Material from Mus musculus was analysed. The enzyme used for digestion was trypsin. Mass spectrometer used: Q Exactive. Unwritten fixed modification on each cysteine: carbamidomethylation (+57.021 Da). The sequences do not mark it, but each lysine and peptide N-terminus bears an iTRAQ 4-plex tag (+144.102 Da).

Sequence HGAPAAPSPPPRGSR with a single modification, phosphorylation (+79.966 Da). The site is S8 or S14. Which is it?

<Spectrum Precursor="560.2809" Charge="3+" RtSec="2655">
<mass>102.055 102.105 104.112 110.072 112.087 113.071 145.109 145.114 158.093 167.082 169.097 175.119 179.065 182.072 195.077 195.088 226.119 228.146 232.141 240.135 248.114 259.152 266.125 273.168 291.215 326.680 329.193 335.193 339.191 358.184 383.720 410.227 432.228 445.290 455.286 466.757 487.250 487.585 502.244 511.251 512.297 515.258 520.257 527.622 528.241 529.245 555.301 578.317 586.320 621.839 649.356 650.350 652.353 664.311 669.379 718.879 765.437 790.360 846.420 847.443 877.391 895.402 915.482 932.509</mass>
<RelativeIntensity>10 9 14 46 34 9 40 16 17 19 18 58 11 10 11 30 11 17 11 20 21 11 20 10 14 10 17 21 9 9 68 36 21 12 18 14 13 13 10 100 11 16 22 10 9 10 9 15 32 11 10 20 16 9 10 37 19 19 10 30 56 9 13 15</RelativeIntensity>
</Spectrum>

The site is S8, and the peptide is written HGAPAAPS[Phospho]PPPRGSR. ion(s): y_6^2+ at 335.193, y_7^2+ at 383.720 and y_6 at 669.379 | fits: S8 | does not fit: S14.

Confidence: confident
Matched peaks:
y_7^2+	383.720
y_1	175.119
imm(H)	110.072
intact tag	145.109
b_3	410.227
imm(R-NH3)	112.087
y_12-H3PO4^2+	586.320
y_6^2+	335.193
internal-APA	240.135
y_14-H3PO4^2+	650.350
y_1-NH3	158.093
y_6-NH3	652.353
y_9-H3PO4	932.509
b_5	578.317
y_9-H3PO4^2+	466.757
y_13-H3PO4^2+	621.839
internal-GAP	226.119
b_6	649.356
prec-H3PO4^3+	527.622
y_6-NH3^2+	326.680
y_6	669.379
b_2	339.191
y_5-NH3	555.301
b_8-H2O	895.402